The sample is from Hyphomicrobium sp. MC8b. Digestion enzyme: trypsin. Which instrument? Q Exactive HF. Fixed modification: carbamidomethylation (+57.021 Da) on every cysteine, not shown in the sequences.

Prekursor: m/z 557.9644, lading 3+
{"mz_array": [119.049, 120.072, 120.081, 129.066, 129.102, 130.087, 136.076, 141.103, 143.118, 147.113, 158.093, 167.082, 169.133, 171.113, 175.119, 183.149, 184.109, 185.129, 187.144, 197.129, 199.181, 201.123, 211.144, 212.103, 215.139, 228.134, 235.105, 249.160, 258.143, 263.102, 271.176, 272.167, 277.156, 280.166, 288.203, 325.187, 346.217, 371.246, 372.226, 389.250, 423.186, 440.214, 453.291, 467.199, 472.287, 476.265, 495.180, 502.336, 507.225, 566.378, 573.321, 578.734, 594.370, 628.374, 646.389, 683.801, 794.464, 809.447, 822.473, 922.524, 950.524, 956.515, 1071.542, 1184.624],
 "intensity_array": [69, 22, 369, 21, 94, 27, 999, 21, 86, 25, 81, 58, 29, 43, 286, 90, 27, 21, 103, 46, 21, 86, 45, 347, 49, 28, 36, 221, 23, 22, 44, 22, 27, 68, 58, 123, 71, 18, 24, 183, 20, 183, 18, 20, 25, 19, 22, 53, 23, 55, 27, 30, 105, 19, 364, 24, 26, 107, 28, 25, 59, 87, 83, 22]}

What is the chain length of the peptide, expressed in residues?
The peptide has 14 residues.

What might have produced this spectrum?
LYPNIDFYSGITLR
Confidence: 99%
Alternatives: none close

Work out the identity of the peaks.
120.081  imm(F)
136.076  imm(Y)
143.118  internal-GI-CO
158.093  y1-NH3
171.113  internal-GI
175.119  y1
184.109  internal-PN-CO
187.144  internal-IT-CO
197.129  internal-IT-H2O
212.103  internal-PN
215.139  internal-IT
228.134  internal-NI
235.105  internal-DF-CO
249.160  a2
258.143  internal-SGI
263.102  internal-DF
271.176  y2-NH3
277.156  b2
288.203  y2
325.187  internal-PNI
346.217  a3
371.246  y3-H2O
372.226  y3-NH3
389.250  y3
440.214  internal-PNID
502.336  y4
628.374  y6-H2O
646.389  y6
809.447  y7
956.515  y8
1071.542  y9
1184.624  y10

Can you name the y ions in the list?
y1, y2, y3, y4, y6, y7, y8, y9 and y10.

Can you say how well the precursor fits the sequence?
m/z calculated: 557.9629. Resulting error: +2.7 ppm.

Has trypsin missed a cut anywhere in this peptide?
No.

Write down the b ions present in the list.
b2.